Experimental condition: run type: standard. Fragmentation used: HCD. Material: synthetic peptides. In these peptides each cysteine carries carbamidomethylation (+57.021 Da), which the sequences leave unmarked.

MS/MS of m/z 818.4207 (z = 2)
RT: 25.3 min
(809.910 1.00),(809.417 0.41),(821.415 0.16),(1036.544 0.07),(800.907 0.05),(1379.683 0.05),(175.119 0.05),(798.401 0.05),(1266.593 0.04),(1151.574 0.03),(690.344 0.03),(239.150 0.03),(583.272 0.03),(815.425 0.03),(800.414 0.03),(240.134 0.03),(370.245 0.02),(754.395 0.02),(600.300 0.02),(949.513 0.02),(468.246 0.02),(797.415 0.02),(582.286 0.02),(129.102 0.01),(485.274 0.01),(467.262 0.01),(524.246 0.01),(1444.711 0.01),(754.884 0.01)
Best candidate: QKLDDSKPSLFSDR
Probability correct: 99%
PTMs: none; Calculated monoisotopic mass: 1634.8264 Da; Precursor mass error: +0.3 ppm; Intensity explained: 95%; Backbone bonds with an ion: 9 of 13; Precursor neutral mass: 1634.827 Da; Order taken from the database: P8-L10, F11-D13
Interpreted peaks: 175.119 y1; 239.150 b2-H2O; 240.134 b2-NH3; 370.245 b3; 467.262 b4-H2O; 468.246 b4-NH3; 485.274 b4; 524.246 y4; 582.286 b5-H2O; 583.272 b5-NH3; 600.300 b5; 690.344 y12++; 754.395 y13++; 797.415 b7-H2O; 798.401 b7-NH3; 809.417 precursor-H2O++; 809.910 precursor-NH3++; 815.425 b7; 821.415 y7; 949.513 y8; 1036.544 y9; 1151.574 y10; 1266.593 y11; 1379.683 y12; 1444.711 b13-NH3